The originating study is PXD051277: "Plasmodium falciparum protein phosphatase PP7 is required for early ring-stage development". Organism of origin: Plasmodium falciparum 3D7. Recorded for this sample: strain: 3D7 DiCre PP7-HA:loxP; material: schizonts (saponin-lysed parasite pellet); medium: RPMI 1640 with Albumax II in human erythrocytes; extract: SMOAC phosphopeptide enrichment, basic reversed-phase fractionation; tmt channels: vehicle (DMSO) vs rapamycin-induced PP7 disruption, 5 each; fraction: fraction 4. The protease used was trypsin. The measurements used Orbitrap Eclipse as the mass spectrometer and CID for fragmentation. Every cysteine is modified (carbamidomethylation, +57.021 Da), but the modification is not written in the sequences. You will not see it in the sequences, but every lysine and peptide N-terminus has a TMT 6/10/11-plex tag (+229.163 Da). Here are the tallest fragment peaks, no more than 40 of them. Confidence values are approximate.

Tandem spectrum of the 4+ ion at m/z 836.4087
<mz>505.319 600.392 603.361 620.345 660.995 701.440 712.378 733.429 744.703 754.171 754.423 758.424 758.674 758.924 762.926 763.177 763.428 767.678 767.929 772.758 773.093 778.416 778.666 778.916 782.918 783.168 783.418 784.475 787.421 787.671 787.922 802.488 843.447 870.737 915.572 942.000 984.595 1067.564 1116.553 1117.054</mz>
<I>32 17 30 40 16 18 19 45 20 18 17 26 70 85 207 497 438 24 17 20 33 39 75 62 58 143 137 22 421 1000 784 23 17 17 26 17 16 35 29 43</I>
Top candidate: SGILTTLS[Phospho]S[Phospho]LS[Phospho]NDEHIKDIDEK
Confidence in the match: 85%
PTMs: phosphorylation on S8, phosphorylation on S9 and phosphorylation on S11
Molecular formula: C126[13C]12H234N30[15N]3O55P3
Monoisotopic mass: 3341.6055 Da
Precursor mass error: +0.1 ppm
Share of listed intensity explained: 7%
Organism: Plasmodium falciparum
Order taken from the database: S1-L4, S8-L10, S11-I16, K17-D18, E21-K22
Peak identities: 505.319: y2; 600.392: b4; 603.361: y6++; 620.345: y3; 660.995: y12+++; 701.440: b5; 733.429: y4; 784.475: b6-H2O; 802.488: b6; 870.737: b18+++; 915.572: b7; 942.000: y12-H3PO4++; 984.595: b8-H3PO4